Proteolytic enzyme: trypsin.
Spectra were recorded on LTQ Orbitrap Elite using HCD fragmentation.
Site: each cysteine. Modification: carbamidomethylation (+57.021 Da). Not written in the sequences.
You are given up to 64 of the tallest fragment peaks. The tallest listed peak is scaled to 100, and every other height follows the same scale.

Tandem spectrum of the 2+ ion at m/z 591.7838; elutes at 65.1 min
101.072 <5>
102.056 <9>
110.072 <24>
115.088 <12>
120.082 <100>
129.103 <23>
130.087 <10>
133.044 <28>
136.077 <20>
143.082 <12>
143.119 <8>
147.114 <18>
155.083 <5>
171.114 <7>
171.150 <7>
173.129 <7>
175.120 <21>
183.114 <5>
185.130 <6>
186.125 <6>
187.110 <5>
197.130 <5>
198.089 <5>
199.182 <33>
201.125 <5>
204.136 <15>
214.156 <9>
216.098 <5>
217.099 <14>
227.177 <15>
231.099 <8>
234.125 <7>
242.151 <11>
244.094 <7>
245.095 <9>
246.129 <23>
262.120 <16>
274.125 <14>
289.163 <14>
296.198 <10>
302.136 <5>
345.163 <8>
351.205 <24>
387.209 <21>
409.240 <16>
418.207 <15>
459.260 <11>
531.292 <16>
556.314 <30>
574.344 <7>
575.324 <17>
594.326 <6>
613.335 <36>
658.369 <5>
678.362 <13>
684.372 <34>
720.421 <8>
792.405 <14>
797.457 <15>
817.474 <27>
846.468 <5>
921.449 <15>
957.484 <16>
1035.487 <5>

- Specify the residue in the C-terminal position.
  Arginine [R].

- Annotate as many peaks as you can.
  175.120 → y1
289.163 → y2
418.207 → y3
531.292 → y4
678.362 → y5
792.405 → y6
921.449 → y7
1035.487 → y8
262.120 → b2
245.095 → b2-NH3
234.125 → a2
102.056 → Imm-E
120.082 → Imm-F

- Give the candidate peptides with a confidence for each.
  FNENFIENR - 0.99
Further peaks fit a co-eluting peptide: ILCLAGPPGTGK (2+), giving y1 147.114, y2 204.136, b2 227.177, b3 387.209, y5 459.260, y6 556.314, y7 613.335, y8 684.372, y9 797.457, y10 957.484